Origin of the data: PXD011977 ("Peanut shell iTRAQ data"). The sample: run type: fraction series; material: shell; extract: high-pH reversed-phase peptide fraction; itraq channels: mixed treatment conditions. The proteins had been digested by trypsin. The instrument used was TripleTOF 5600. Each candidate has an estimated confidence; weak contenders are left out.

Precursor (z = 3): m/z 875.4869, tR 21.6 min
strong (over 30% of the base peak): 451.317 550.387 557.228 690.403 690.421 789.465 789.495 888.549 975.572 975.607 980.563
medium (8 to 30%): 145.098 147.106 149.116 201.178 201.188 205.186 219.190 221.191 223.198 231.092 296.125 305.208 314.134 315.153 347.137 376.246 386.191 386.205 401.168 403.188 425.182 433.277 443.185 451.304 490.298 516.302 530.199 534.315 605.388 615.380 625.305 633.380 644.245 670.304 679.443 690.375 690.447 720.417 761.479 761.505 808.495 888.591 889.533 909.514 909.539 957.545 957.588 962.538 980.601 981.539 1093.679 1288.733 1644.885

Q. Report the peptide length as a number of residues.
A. 20 residues.

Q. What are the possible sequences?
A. (itraq8)-AGTVGVVSPTDENIATEEVK(itraq8) [99%]

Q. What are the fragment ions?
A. {"296.125": "PTD-H2O internal", "314.134": "PTD internal", "376.246": "b1", "401.168": "SPTD internal", "433.277": "b2", "451.317": "y1", "516.302": "b3-H2O", "534.315": "b3", "550.387": "y2", "605.388": "a4", "615.380": "b4-H2O", "633.380": "b4", "670.304": "PTDENI internal", "679.443": "y3", "690.403": "b5", "761.479": "a6", "789.465": "b6", "888.549": "b7", "909.514": "y5", "962.538": "y6-H2O", "975.572": "b8", "980.563": "y6", "1644.885": "b14"}

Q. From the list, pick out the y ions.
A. y1, y2, y3, y5 and y6.

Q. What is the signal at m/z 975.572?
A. m/z: 975.572 | Ion: b8 | Description: the first 8 residues (AGTVGVVS), charge 1+

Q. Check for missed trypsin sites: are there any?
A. Zero missed sites.

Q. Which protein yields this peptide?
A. Low-temperature-induced 65 kDa protein (Ahy_A09g042483, A0A445BG34), residues 152 to 171.